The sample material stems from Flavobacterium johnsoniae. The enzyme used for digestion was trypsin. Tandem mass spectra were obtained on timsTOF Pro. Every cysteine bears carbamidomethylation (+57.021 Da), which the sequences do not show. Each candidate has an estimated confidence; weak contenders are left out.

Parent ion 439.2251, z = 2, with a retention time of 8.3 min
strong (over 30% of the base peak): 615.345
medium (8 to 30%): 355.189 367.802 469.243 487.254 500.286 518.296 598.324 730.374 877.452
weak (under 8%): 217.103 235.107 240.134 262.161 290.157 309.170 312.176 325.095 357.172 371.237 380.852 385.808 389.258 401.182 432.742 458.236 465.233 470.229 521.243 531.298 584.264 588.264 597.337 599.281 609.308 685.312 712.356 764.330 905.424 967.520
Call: FDPEKNK
Confidence: very strong
Formula: C39H60N10O13
Precursor error: +1.7 ppm
Bonds covered: 4 of 6
Protein: Glutamate--tRNA ligase (gltX, A5FL73)
Protein's organism: Flavobacterium johnsoniae
Measured neutral mass: 876.436 Da
Order not shown by the fragments: K5-K7
Fragment annotation:
389.258 → y3
518.296 → y4
615.345 → y5
730.374 → y6
371.237 → y3-18
500.286 → y4-18
597.337 → y5-18
598.324 → y5-17
712.356 → y6-18
599.281 → b5-18
357.172 → b6-18^2
235.107 → a2
469.243 → PEKN internal